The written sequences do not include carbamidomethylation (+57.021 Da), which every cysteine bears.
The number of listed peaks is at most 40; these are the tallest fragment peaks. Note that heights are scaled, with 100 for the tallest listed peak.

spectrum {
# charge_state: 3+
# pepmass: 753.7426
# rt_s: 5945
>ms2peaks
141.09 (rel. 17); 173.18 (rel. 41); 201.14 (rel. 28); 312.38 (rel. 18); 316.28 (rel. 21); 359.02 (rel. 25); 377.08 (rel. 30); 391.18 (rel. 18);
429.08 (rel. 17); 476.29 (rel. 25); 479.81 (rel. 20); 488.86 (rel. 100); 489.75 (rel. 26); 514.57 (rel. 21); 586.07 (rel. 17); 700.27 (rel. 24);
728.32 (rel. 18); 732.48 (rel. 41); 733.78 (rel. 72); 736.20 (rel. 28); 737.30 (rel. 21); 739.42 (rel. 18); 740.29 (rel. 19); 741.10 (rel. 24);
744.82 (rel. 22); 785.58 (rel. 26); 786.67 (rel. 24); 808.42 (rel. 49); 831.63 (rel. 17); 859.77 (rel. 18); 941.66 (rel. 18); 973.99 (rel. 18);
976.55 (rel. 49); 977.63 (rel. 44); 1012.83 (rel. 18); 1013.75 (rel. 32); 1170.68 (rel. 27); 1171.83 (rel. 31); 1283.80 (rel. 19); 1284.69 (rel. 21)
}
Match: SLIDILTREEIPASGAAMLMK
Reliability: probable
Elemental formula: C98H171N25O31S2 | Monoisotopic mass: 2258.2014 Da | Precursor error: +2.0 ppm | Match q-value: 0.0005 | Precursor neutral mass: 2258.206 Da
Annotated peaks: a2 = 173.18; b2 = 201.14; y3 = 391.18; b4 = 429.08; y10-18^2 = 479.81; y10^2 = 488.86; b10^2 = 586.07; y8 = 808.42; y16^2 = 859.77; y18^2 = 973.99; y10 = 976.55; b10 = 1170.68; b11 = 1283.80

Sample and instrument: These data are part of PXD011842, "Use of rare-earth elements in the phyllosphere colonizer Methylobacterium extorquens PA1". The sample comes from Methylorubrum extorquens PA1. Enzyme: trypsin. Fragmentation was carried out by HCD, with Orbitrap Fusion as the instrument. Expect fragment mass errors of up to 0.5 m/z.